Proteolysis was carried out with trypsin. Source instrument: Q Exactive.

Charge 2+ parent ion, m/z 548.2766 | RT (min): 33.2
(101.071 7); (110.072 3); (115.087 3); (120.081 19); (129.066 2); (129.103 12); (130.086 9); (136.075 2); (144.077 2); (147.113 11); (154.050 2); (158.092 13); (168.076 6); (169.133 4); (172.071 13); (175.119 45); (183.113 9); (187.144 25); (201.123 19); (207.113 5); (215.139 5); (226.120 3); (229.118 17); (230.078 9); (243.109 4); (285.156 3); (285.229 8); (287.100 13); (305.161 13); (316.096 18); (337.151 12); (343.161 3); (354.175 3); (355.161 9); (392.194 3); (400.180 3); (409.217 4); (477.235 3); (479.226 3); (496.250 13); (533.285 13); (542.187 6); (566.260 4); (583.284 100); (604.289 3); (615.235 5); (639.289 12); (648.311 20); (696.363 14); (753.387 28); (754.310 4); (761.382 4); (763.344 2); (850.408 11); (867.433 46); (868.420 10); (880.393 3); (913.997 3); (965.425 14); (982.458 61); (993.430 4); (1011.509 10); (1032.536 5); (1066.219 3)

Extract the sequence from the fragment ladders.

For the precursor at m/z 548.2766 in charge state 2+, the neutral mass is 1094.539 Da.

y-ion series, C-terminus onward, starting at 19.018 (water plus a proton):
y1 175.119: +156.101 = R
y3 409.217: +234.098 = possibly A + Y, or F + S, or H + P
y4 496.250: +87.033 = S
y5 583.284: +87.034 = S
y6 696.363: +113.079 = L/I
y7 753.387: +57.024 = G
y8 867.433: +114.046 = N
y9 982.458: +115.025 = D
Last y ion to whole peptide (MH+): 113.09 = L/I

b series, N-terminal end first, starting from the mass of a proton (1.007):
b2 229.118: +228.111 = possibly D + L/I, or E + V, or M + P
b3 343.161: +114.043 = N
b4 400.180: +57.019 = G

What the steps support is LDNGLSS[234.098 Da]R; they leave the rest open. Leu and Ile weigh the same, so both are written L.

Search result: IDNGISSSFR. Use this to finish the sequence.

Gap 234.098 -> SF (234.100)
The peptide's calculated mass is 1094.536 Da.

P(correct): 99%
Assignments: 583.284 y5+; 982.458 y9+; 867.433 y8+; 175.119 y1+; 753.387 y7+; 201.123 a2+; 120.081 imm F; 229.118 b2+; 696.363 y6+; 965.425 y9-NH3+; 305.161 y2-NH3+; 496.250 y4+; 172.071 int(NG); 158.092 y1-NH3+; 287.100 int(DNG); 850.408 y8-NH3+; 230.078 int(DN); 409.217 y3+; 566.260 y5-NH3+; 343.161 b3+; 479.226 y4-NH3+; 400.180 b4+; 285.156 int(NGI); 392.194 y3-NH3+; 144.077 int(NG-CO)